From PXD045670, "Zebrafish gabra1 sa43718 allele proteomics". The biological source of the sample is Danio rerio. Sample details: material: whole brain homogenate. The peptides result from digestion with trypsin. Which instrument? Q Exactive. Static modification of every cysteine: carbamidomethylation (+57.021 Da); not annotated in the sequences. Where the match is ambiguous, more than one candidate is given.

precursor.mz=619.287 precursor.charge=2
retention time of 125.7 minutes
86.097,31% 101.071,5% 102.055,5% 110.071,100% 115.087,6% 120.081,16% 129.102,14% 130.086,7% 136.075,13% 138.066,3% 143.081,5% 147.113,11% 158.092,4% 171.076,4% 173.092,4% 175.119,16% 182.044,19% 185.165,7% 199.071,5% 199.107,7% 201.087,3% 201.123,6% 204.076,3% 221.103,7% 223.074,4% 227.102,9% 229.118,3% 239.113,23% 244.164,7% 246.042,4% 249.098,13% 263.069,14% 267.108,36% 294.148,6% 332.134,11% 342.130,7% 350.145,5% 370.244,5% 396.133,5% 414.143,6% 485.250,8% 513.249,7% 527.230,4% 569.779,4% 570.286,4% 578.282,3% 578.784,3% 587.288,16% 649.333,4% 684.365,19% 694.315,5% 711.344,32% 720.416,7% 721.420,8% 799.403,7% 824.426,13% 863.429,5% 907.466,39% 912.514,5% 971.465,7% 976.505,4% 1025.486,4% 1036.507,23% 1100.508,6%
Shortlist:
#1 HEM(+15.99)LPEFYR | 99%
Molecular formula: C56H80N14O16S; Theoretical neutral mass: 1236.5597 Da; Explained intensity: 63%; Taxon: Danio rerio
Assignments:
86.097 → imm. L/I
102.055 → imm. E
110.071 → imm. H
120.081 → imm. F
136.075 → imm. Y
158.092 → y1-17
175.119 → y1
199.107 → internal-PE-28
227.102 → internal-PE
239.113 → a2
249.098 → b2-18
267.108 → b2
350.145 → b3-64
396.133 → b3-18
414.143 → b3
485.250 → y3
527.230 → b4
587.288 → precursor-64^2+
694.315 → y5-17
711.344 → y5
824.426 → y6
907.466 → y7-64
971.465 → y7
1036.507 → y8-64
1100.508 → y8